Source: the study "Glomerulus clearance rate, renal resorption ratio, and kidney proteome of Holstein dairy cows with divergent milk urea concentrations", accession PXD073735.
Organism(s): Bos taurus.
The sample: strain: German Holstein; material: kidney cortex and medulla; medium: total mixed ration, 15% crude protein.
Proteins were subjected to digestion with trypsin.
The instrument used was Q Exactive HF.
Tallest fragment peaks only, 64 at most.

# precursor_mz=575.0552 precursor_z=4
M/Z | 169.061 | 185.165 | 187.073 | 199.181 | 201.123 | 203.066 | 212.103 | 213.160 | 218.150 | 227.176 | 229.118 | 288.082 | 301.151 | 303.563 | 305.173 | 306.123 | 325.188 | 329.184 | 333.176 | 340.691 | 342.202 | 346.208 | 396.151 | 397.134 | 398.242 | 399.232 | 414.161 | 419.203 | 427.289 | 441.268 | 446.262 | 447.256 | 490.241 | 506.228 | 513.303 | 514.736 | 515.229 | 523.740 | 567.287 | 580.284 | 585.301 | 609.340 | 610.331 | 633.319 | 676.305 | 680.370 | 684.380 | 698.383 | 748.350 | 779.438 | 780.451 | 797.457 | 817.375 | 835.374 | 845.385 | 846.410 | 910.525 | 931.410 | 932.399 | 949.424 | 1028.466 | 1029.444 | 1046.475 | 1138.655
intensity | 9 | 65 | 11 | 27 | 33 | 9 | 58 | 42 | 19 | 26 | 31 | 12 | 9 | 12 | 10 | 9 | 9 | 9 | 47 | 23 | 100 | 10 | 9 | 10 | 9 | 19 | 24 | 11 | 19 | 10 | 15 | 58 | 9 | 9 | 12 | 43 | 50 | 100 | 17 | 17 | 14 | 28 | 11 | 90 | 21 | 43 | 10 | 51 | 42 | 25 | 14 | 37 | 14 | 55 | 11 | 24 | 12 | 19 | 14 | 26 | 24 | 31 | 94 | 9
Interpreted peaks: 342.202 [int LLD]; 523.740 [y10++]; 1046.475 [y10]; 633.319 [y6]; 185.165 [a2]; 212.103 [int PN]; 447.256 [y4]; 835.374 [y8]; 698.383 [b8]; 515.229 [y10-NH3++]; 514.736 [y10-H2O++]; 680.370 [b8-H2O]; 213.160 [b2]; 748.350 [y7]; 797.457 [b9]; 201.123 [y2-NH3]; 1029.444 [y10-NH3]; 229.118 [int LD]; 609.340 [b7-H2O]; 199.181 [int LL-CO]; 949.424 [y9]; 227.176 [int LL]; 779.438 [b9-H2O]; 1028.466 [y10-H2O]; 414.161 [int PNSD]; 931.410 [y9-H2O]; 218.150 [y2]; 580.284 [y11++]; 932.399 [y9-NH3]; 817.375 [y8-H2O]; 910.525 [b10]; 187.073 [int GE]; 346.208 [y3]; 441.268 [int VLLD]; 301.151 [int TQA]; 169.061 [int GE-H2O]; 398.242 [b4]; 203.066 [int SD]; 325.188 [int LPN]; 329.184 [y3-NH3]; 1138.655 [b12]
Assignment: LVGQGATAVLLDLPNSDGETQAK (99%)
PTMs: none; Elemental formula: C98H165N27O36; Calculated monoisotopic mass: 2296.1911 Da; Bond coverage: 14 of 22; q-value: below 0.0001; Taxon: Bos taurus; Measured neutral mass: 2296.192 Da; Stretches of unproven order: L1-V2, G3-Q4, G5-A8, L11-D12, G18-E19, A22-K23